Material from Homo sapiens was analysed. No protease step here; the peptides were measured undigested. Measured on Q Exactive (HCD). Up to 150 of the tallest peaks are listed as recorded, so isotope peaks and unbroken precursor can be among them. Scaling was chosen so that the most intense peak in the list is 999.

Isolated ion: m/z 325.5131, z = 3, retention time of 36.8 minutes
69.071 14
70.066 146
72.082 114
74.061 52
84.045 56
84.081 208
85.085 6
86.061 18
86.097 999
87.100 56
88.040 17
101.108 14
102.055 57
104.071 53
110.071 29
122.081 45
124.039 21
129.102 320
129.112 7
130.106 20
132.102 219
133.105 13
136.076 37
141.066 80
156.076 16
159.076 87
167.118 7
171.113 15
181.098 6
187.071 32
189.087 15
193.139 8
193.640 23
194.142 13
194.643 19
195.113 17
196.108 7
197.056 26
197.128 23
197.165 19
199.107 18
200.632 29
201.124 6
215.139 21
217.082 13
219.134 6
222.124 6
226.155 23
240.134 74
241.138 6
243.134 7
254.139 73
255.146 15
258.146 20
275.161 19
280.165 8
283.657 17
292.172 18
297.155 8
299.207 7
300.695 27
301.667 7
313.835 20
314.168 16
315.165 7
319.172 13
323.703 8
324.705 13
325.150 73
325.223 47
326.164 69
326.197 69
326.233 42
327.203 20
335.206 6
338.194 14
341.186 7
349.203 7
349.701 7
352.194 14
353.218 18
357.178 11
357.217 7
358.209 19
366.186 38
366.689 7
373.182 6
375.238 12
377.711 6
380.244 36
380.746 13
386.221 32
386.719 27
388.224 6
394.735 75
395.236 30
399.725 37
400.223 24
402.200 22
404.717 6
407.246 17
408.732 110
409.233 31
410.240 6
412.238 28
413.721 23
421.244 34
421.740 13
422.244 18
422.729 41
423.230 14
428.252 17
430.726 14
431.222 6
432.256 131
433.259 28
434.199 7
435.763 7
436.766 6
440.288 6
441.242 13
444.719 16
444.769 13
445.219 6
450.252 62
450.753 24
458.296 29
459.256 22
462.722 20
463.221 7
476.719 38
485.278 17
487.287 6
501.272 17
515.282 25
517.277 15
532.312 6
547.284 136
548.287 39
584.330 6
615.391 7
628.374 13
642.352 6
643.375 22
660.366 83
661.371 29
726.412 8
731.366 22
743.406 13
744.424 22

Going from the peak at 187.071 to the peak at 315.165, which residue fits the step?
The spacing of 128.094 matches lysine (K), whose residue mass is 128.095.

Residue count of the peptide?
It contains 9 residues.

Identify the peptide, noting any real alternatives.
GEKLDGRSL (0.99)

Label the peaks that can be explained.
84.045: Imm-E-H2O
84.081: Imm-K-NH3
85.085: Imm-K-NH3 iso1
86.097: Imm-L/I
87.100: Imm-L/I iso1
88.040: Imm-D
101.108: Imm-K
102.055: Imm-E
129.112: Imm-R
132.102: y1
133.105: y1 iso1
159.076: a2
187.071: b2
201.124: y2-H2O
219.134: y2
240.134: internal-EK-H2O
241.138: internal-EK-H2O iso1
258.146: internal-EK
297.155: b3-H2O
315.165: b3
358.209: y3-NH3
375.238: y3
386.221: y7-NH3++
386.719: y7-NH3++ iso1
394.735: y7++
395.236: y7++ iso1
428.252: b4
432.256: y4
433.259: y4 iso1
450.252: y8-H2O++
450.753: y8-H2O++ iso1
459.256: y8++
547.284: y5
548.287: y5 iso1
642.352: y6-H2O
660.366: y6
661.371: y6 iso1

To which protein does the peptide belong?
RING-type E3 ubiquitin-protein ligase PPIL2 (PPIL2, Q13356), residues 80 to 88.

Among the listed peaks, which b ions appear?
b2, b3 and b4.

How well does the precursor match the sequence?
Theory gives m/z 325.5137; the error is then -1.8 ppm.

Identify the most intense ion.
Peak m/z 86.097 -> Imm-L/I: the immonium ion of leucine or isoleucine.